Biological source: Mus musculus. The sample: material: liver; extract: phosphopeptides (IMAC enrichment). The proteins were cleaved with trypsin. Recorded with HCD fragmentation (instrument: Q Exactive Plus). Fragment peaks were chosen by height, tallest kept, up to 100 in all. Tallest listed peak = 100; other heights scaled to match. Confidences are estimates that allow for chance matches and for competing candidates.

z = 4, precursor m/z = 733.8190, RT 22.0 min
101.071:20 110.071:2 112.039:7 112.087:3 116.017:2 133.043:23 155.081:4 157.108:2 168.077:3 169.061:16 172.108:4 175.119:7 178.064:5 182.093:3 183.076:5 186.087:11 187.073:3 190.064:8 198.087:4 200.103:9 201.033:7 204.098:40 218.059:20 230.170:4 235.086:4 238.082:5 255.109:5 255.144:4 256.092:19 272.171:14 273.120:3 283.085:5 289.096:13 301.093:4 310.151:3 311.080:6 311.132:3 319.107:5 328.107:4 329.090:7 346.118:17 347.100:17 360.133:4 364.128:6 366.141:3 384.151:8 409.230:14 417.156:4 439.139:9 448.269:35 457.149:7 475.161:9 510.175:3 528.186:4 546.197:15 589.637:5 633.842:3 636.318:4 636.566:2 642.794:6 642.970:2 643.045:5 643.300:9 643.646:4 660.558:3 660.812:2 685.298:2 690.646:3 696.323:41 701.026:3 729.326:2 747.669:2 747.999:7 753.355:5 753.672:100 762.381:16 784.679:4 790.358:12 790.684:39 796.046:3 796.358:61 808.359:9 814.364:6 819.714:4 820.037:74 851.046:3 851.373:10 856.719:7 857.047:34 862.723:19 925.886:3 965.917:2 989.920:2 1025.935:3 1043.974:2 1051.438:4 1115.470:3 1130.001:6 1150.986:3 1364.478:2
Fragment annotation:
101.071: imm Q
110.071: imm H
112.087: imm R-NH3
133.043: imm C(cam)
157.108: y(1)-H2O
169.061: b(2)-H2O
172.108: QA-CO internal
175.119: y(1)
186.087: QG internal
187.073: b(2)
190.064: GC(cam)-CO internal
200.103: QA internal
218.059: GC(cam) internal
230.170: cleaved tag
255.144: y(2)-NH3
272.171: y(2)
289.096: C(cam)Q internal
319.107: a(3)
329.090: b(3)-H2O
346.118: GC(cam)Q internal
347.100: b(3)
360.133: C(cam)QA internal
409.230: y(3)
417.156: GC(cam)QA internal
448.269: y(5)++
457.149: b(4)-H2O
475.161: b(4)
528.186: b(5)-H2O
546.197: b(5)
589.637: y(13)+++
633.842: y(9)++
696.323: y(15)+++
753.672: y(17)+++
762.381: y(11)++
796.358: y(18)+++
820.037: y(19)+++
862.723: y(20)+++
1043.974: y(15)++
1130.001: y(17)++
Likeliest peptide: (ac)-SGC(cam)QAQGDC(cam)C(cam)SRPC(cam)GAQDK(tmt)EHPR - confident, 99%
PTMs: acetylation on the N-terminus, carbamidomethylation on C3, carbamidomethylation on C9, carbamidomethylation on C10, carbamidomethylation on C14 and a TMT 6/10/11-plex tag on K19
Chemical formula: C110[13C]4H183N40[15N]O42S4
Precursor mass error: +1.3 ppm
Matched intensity: 62%
Bonds covered: 13 of 22
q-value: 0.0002
Protein's organism: Mus musculus
Observed mass: 2931.247 Da